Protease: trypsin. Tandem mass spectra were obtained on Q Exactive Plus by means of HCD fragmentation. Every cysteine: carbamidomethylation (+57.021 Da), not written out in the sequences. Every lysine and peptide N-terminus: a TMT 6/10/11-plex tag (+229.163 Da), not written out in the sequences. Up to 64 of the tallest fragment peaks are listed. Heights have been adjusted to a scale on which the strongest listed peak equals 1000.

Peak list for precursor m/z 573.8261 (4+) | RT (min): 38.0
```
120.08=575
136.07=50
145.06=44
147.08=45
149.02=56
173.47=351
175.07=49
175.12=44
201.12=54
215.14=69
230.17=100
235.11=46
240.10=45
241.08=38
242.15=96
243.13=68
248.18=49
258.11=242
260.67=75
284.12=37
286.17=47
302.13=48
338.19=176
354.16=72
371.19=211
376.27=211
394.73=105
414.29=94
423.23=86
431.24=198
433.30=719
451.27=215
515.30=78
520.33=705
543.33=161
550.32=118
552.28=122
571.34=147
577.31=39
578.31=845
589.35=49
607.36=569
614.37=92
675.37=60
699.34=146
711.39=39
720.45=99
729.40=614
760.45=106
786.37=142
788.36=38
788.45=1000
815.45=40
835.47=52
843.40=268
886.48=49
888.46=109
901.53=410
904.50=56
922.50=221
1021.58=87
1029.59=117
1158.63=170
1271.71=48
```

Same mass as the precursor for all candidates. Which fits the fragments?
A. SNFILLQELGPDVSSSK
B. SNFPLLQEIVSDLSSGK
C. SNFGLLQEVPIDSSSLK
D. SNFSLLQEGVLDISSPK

B, sequence SNFPLLQEIVSDLSSGK.

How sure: 99%
What each peak is: imm(F) = 120.08 | int(SG) = 145.06 | int(SS-CO) = 147.08 | int(SS) = 175.07 | int(LS) = 201.12 | int(EI-CO) = 215.14 | cleaved tag = 230.17 | int(QE-H2O) = 240.10 | int(LQ) = 242.15 | int(EI) = 243.13 | int(QE) = 258.11 | y3++ = 260.67 | int(VSD-H2O) = 284.12 | int(VSD) = 302.13 | int(LQE) = 371.19 | y1 = 376.27 | b2 = 431.24 | y2 = 433.30 | y3 = 520.33 | a3 = 550.32 | b3 = 578.31 | y4-H2O = 589.35 | y4 = 607.36 | b4 = 675.37 | y5 = 720.45 | a5 = 760.45 | b5 = 788.45 | y6 = 835.47 | b6 = 901.53 | y7-H2O = 904.50 | y7 = 922.50 | y8 = 1021.58 | b7 = 1029.59 | b8 = 1158.63 | b9 = 1271.71